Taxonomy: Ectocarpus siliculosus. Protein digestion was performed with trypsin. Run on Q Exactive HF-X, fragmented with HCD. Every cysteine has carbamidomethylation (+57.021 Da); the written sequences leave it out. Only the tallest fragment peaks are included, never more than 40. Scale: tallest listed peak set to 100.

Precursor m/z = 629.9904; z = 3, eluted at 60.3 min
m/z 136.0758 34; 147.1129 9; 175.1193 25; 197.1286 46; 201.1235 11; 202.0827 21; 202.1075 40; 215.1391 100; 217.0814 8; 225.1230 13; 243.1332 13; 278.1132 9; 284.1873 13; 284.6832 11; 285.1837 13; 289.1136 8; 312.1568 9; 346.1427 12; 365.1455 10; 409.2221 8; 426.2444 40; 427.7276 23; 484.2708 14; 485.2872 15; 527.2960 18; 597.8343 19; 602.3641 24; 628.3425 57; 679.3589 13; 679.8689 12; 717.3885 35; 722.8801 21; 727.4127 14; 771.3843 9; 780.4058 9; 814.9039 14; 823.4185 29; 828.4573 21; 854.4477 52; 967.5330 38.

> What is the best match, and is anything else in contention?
{"EISNSYNILHDSGVALR": "near certain"}

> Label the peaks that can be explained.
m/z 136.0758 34 [imm Y]; 147.1129 9 [?]; 175.1193 25 [y1]; 197.1286 46 [?]; 201.1235 11 [int(IS)]; 202.0827 21 [int(SN)]; 202.1075 40 [?]; 215.1391 100 [a2]; 217.0814 8 [?]; 225.1230 13 [b2-H2O]; 243.1332 13 [b2]; 278.1132 9 [int(YN)]; 284.1873 13 [?]; 284.6832 11 [?]; 285.1837 13 [?]; 289.1136 8 [int(SNS)]; 312.1568 9 [b3-H2O]; 346.1427 12 [?]; 365.1455 10 [int(NSY)]; 409.2221 8 [?]; 426.2444 40 [?]; 427.7276 23 [y8²⁺]; 484.2708 14 [y9²⁺]; 485.2872 15 [?]; 527.2960 18 [?]; 597.8343 19 [y11²⁺]; 602.3641 24 [y6]; 628.3425 57 [?]; 679.3589 13 [y12²⁺]; 679.8689 12 [?]; 717.3885 35 [y7]; 722.8801 21 [y13²⁺]; 727.4127 14 [?]; 771.3843 9 [y14-NH3²⁺]; 780.4058 9 [?]; 814.9039 14 [y15-NH3²⁺]; 823.4185 29 [y15²⁺]; 828.4573 21 [?]; 854.4477 52 [y8]; 967.5330 38 [y9].
Probable co-eluting peptide: DTFNSAGEIQTVTTPPGR [z=3] - b2 217.08, y4 426.24, y5 527.30, y6 628.34, y7 727.41, y8 828.46